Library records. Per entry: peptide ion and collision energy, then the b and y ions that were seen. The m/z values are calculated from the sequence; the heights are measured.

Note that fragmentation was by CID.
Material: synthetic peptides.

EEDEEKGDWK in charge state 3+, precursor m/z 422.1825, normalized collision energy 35
m=147.113 h=1 y1
m=167.100 h=1 y2^2
m=224.613 h=1 y3^2
m=253.124 h=5 y4^2
m=259.092 h=2 b2
m=317.171 h=25 y5^2
m=333.192 h=22 y2
m=374.119 h=4 b3
m=380.653 h=1 b6^2
m=381.693 h=65 y6^2
m=446.214 h=44 y7^2
m=448.219 h=5 y3
m=466.678 h=13 b8^2
m=503.162 h=1 b4
m=503.727 h=100 y8^2
m=505.241 h=24 y4
m=559.717 h=2 b9^2
m=568.249 h=2 y9^2
m=633.336 h=1 y5
m=760.300 h=1 b6
m=762.378 h=1 y6
m=932.348 h=1 b8

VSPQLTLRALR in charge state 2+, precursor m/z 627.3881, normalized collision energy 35
m=175.119 h=1 y1
m=187.108 h=1 b2
m=284.160 h=1 b3
m=288.203 h=4 y2
m=314.716 h=1 y5^2
m=359.240 h=15 y3
m=365.240 h=2 y6^2
m=412.219 h=2 b4
m=448.272 h=1 b8^2
m=483.790 h=2 b9^2
m=485.811 h=2 y8^2
m=515.341 h=4 y4
m=534.338 h=100 y9^2
m=540.332 h=2 b10^2
m=577.854 h=39 y10^2
m=628.425 h=1 y5
m=729.473 h=9 y6
m=739.435 h=1 b7
m=842.557 h=6 y7
m=895.536 h=11 b8
m=966.573 h=7 b9
m=970.616 h=2 y8
m=1067.668 h=5 y9
m=1079.657 h=55 b10
m=1154.700 h=1 y10

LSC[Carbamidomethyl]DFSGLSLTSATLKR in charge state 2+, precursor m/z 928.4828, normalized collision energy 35
m=303.214 h=8 y2
m=361.154 h=3 b3
m=416.298 h=5 y3
m=445.277 h=10 y8^2
m=476.181 h=7 b4
m=517.346 h=11 y4
m=545.335 h=4 y10^2
m=573.846 h=3 y11^2
m=588.383 h=10 y5
m=617.362 h=11 y12^2
m=623.249 h=8 b5
m=675.415 h=29 y6
m=690.896 h=67 y13^2
m=710.281 h=10 b6
m=748.409 h=9 y14^2
m=767.303 h=10 b7
m=776.462 h=62 y7
m=828.425 h=51 y15^2
m=871.941 h=46 y16^2
m=880.387 h=18 b8
m=889.547 h=40 y8
m=967.419 h=8 b9
m=976.579 h=100 y9
m=1080.503 h=10 b10
m=1089.663 h=16 y10
m=1146.684 h=69 y11
m=1181.551 h=8 b11
m=1233.716 h=63 y12
m=1268.583 h=5 b12
m=1339.620 h=3 b13
m=1380.785 h=29 y13
m=1440.667 h=1 b14
m=1495.812 h=12 y14
m=1553.752 h=2 b15
m=1655.842 h=4 y15
m=1681.847 h=9 b16

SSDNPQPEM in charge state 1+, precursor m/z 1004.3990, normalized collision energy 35
m=279.101 h=1 y2
m=290.098 h=1 b3
m=376.154 h=29 y3
m=404.141 h=11 b4
m=501.194 h=5 b5
m=504.212 h=2 y4
m=601.265 h=57 y5
m=629.253 h=100 b6
m=715.308 h=8 y6
m=726.305 h=3 b7
m=830.335 h=3 y7
m=855.348 h=30 b8
m=917.367 h=1 y8

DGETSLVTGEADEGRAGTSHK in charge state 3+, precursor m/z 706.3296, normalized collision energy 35
m=265.140 h=1 y5^2
m=284.172 h=3 y2
m=302.098 h=6 b3
m=371.204 h=1 y3
m=403.146 h=6 b4
m=407.220 h=3 y8^2
m=471.741 h=10 y9^2
m=472.251 h=10 y4
m=490.178 h=3 b5
m=529.255 h=4 y10^2
m=529.273 h=4 y5
m=564.773 h=5 y11^2
m=600.310 h=5 y6
m=603.262 h=9 b6
m=629.295 h=7 y12^2
m=657.805 h=32 y13^2
m=708.329 h=2 y14^2
m=756.411 h=1 y7
m=757.863 h=100 y15^2
m=759.339 h=25 b15^2
m=803.378 h=8 b8
m=813.433 h=3 y8
m=814.405 h=48 y16^2
m=823.369 h=2 b17^2
m=857.921 h=68 y17^2
m=860.400 h=2 b9
m=873.892 h=1 b18^2
m=908.445 h=83 y18^2
m=917.409 h=1 b19^2
m=942.475 h=4 y9
m=972.966 h=4 y19^2
m=985.938 h=3 b20^2
m=989.442 h=1 b10
m=1001.477 h=1 y20^2
m=1057.502 h=1 y10
m=1060.479 h=1 b11
m=1128.539 h=1 y11
m=1175.506 h=1 b12
m=1257.582 h=1 y12
m=1304.549 h=1 b13
m=1314.603 h=1 y13
m=1415.651 h=1 y14
m=1645.730 h=1 b17

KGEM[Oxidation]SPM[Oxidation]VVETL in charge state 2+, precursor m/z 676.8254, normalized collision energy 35
m=233.150 h=5 y2
m=315.166 h=2 b3
m=362.192 h=9 y3
m=397.165 h=2 b7^2
m=461.261 h=8 y4
m=462.202 h=4 b4
m=496.233 h=4 b9^2
m=549.234 h=7 b5
m=560.329 h=4 y5
m=560.754 h=17 b10^2
m=611.278 h=100 b11^2
m=646.286 h=1 b6
m=793.322 h=2 b7
m=804.417 h=3 y7
m=891.449 h=2 y8
m=892.390 h=17 b8
m=991.459 h=46 b9
m=1038.485 h=2 y9
m=1120.501 h=20 b10
m=1221.549 h=1 b11

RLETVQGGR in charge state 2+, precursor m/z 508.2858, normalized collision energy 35
m=175.119 h=92 y1
m=209.114 h=23 y4^2
m=232.140 h=58 y2
m=270.192 h=18 b2
m=289.162 h=38 y3
m=300.179 h=100 b5^2
m=309.172 h=9 y6^2
m=364.208 h=7 b6^2
m=399.235 h=64 b3
m=417.220 h=27 y4
m=421.230 h=52 b8^2
m=430.235 h=77 y8^2
m=516.289 h=15 y5
m=599.351 h=65 b5
m=617.337 h=77 y6
m=727.410 h=66 b6
m=746.379 h=54 y7
m=784.431 h=70 b7
m=841.453 h=94 b8
m=859.463 h=98 y8

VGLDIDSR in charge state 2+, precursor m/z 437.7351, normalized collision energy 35
m=157.097 h=9 b2
m=175.119 h=29 y1
m=262.151 h=38 y2
m=270.181 h=25 b3
m=303.148 h=5 y5^2
m=359.690 h=100 y6^2
m=377.178 h=58 y3
m=385.208 h=52 b4
m=388.201 h=15 y7^2
m=490.262 h=46 y4
m=498.292 h=54 b5
m=605.289 h=67 y5
m=613.319 h=23 b6
m=700.351 h=16 b7
m=718.373 h=35 y6
m=775.394 h=38 y7

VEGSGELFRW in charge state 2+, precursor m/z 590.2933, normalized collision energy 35
m=205.097 h=17 y1
m=229.118 h=29 b2
m=286.140 h=6 b3
m=361.198 h=27 y2
m=373.172 h=5 b4
m=375.700 h=1 y5^2
m=404.211 h=1 y6^2
m=430.193 h=2 b5
m=447.727 h=1 y7^2
m=476.238 h=6 y8^2
m=488.248 h=19 b9^2
m=508.267 h=33 y3
m=540.759 h=15 y9^2
m=559.236 h=8 b6
m=621.351 h=28 y4
m=672.320 h=8 b7
m=750.393 h=9 y5
m=807.415 h=27 y6
m=819.388 h=8 b8
m=894.447 h=10 y7
m=951.468 h=100 y8
m=975.489 h=35 b9
m=1080.511 h=4 y9